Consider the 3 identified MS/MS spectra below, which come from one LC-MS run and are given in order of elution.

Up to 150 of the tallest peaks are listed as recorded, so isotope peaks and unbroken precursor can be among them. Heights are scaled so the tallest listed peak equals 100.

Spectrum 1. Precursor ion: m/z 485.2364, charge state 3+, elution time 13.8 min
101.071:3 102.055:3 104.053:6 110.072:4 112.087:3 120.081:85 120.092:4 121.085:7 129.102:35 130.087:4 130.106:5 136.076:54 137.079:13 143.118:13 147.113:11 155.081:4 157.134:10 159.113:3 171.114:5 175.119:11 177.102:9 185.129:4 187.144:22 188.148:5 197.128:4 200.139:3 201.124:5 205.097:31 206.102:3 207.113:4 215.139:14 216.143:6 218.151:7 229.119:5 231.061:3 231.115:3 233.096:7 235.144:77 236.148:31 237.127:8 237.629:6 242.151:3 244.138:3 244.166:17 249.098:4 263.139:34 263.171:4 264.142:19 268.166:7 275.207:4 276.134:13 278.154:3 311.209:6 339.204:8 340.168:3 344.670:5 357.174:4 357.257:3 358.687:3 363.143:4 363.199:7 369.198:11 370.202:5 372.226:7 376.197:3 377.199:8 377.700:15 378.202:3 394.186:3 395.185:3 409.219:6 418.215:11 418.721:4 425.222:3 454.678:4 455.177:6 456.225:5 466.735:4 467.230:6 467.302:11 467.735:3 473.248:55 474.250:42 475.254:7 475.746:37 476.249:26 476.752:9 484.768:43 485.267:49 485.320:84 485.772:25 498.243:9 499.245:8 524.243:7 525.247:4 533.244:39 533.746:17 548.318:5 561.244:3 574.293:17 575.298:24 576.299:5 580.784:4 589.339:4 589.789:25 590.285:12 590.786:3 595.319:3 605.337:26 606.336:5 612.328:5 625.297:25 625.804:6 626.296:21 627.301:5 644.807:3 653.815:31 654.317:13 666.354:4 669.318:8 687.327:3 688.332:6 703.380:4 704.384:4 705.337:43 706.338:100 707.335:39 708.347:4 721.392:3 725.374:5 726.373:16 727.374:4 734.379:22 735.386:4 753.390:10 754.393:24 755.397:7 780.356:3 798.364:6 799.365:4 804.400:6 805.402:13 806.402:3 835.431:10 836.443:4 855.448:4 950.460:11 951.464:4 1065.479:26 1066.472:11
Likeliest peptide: FGAIDDTEGGKTSR
Conf.: 99%
Theoretical neutral mass: 1452.6845 Da
Share of listed intensity explained: 25%
Order taken from the database: G10-K11, T12-S13
Interpreted peaks:
  102.055 immonium E
  112.087 immonium R-NH3
  120.081 immonium F
  121.085 immonium F M+1
  175.119 y1
  177.102 a2
  205.097 b2
  206.102 b2 M+1
  242.151 int(GAI)
  244.138 y2-H2O
  276.134 b3
  357.174 int(GAID)
  358.687 y7-H2O^2
  363.199 y3
  418.215 y8^2
  418.721 y8^2 M+1
  524.243 y10-H2O^2
  533.244 y10^2
  533.746 y10^2 M+1
  548.318 y5
  580.784 y11-H2O^2
  589.789 y11^2
  605.337 y6
  606.336 y6 M+1
  625.297 y12^2
  625.804 y12^2 M+1
  644.807 y13-H2O^2
  653.815 y13^2
  654.317 y13^2 M+1
  734.379 y7
  735.386 y7 M+1
  835.431 y8
  950.460 y9
  951.464 y9 M+1
  1065.479 y10
Likely also present: YVMTPGSGR, 2+, precursor 484.24. Ions: b2 263.139, y4 376.197, y5 473.248, y6 574.293, y7 705.337, y8 804.400

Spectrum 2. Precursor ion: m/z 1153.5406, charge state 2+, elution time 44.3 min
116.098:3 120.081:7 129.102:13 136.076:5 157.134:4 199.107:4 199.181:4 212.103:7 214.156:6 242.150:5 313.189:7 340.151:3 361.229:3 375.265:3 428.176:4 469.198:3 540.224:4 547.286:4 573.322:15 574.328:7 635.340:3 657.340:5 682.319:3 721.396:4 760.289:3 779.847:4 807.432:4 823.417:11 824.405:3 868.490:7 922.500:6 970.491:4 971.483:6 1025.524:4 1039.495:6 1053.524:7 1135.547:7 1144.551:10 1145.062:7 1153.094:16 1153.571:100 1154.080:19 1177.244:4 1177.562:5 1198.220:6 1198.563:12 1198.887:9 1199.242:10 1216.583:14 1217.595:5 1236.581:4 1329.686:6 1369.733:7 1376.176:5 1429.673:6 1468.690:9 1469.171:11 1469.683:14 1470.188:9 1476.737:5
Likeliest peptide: QIDEASDAFIYMVSSASVTGSK
Conf.: 90%
Theoretical neutral mass: 2305.0784 Da
Share of listed intensity explained: 26%
Order taken from the database: Q1-I2, D3-A8, S14-K22
Interpreted peaks:
  120.081 immonium F
  129.102 y1-H2O
  136.076 immonium Y
  214.156 a2
  242.150 b2
  340.151 b3-NH3
  469.198 b4-NH3
  540.224 b5-NH3
  823.417 y9
  922.500 y10
  1053.524 y11
  1144.551 parent-H2O^2
  1145.062 parent-H2O^2 M+1
  1198.563 y12-H2O
  1216.583 y12
  1217.595 y12 M+1
  1329.686 y13
  1476.737 y14

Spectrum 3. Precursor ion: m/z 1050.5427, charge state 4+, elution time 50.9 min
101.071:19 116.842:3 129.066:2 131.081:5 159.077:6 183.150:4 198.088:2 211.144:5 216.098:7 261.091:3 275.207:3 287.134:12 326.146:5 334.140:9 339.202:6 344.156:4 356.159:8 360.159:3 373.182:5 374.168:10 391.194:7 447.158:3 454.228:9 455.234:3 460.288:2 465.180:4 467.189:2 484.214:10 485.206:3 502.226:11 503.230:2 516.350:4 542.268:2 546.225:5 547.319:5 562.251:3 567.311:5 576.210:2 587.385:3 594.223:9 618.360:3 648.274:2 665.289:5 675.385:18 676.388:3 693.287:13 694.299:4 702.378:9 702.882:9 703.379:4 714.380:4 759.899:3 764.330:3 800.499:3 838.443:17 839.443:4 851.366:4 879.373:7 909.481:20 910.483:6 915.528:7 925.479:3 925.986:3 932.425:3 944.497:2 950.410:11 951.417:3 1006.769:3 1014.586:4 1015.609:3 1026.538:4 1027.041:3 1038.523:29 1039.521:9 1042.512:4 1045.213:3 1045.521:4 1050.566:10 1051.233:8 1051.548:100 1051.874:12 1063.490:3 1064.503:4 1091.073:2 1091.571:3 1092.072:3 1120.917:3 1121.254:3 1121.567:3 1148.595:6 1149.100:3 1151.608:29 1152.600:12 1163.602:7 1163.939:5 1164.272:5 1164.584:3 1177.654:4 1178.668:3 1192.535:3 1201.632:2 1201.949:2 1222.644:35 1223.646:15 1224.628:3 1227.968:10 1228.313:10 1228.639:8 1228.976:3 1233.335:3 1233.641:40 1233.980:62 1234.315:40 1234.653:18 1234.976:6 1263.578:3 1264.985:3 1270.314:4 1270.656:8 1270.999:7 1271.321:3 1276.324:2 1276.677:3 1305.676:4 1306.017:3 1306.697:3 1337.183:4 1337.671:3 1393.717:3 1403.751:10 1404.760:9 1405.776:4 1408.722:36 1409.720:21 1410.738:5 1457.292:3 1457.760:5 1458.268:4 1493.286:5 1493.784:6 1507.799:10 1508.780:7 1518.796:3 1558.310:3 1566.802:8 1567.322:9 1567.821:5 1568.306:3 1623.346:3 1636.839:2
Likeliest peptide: SAQSQPIQDIFAQINDRINTALQENPEYVDNVALQKK
Conf.: 90%
Theoretical neutral mass: 4198.1295 Da
Share of listed intensity explained: 14%
Order taken from the database: S1-A2, P6-A21, L22-N25, N31-V32, L34-Q35
Interpreted peaks:
  101.071 immonium Q
  131.081 a2
  159.077 b2
  275.207 y2
  287.134 b3
  356.159 b4-H2O
  374.168 b4
  484.214 b5-H2O
  485.206 b5-NH3
  502.226 b5
  503.230 b5 M+1
  516.350 y4
  587.385 y5
  702.378 y12^2
  702.882 y12^2 M+1
  703.379 y12^2 M+2
  800.499 y7
  915.528 y8
  944.497 y16^2
  1014.586 y9
  1177.654 y10
  1306.697 y11
  1403.751 y12
  1404.760 y12 M+1
Likely also present: FGEMEVWALEAYGASATLR, 2+, precursor 1051.01. Ions: b3 334.140, y4 460.288, b4 465.180, y5 547.319, b5 594.223, y6 618.360, b6 693.287, y8 838.443, b7 879.373, y9 909.481, b8 950.410, y10 1038.523, b9 1063.490, y11 1151.608, b10 1192.535, y12 1222.644, y13 1408.722, y15 1636.839

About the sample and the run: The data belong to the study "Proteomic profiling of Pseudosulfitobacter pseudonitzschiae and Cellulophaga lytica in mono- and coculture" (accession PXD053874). The study covers Cellulophaga lytica and Pseudosulfitobacter pseudonitzschiae. Enzyme: trypsin. Spectra were recorded on Orbitrap Exploris 480 using HCD fragmentation.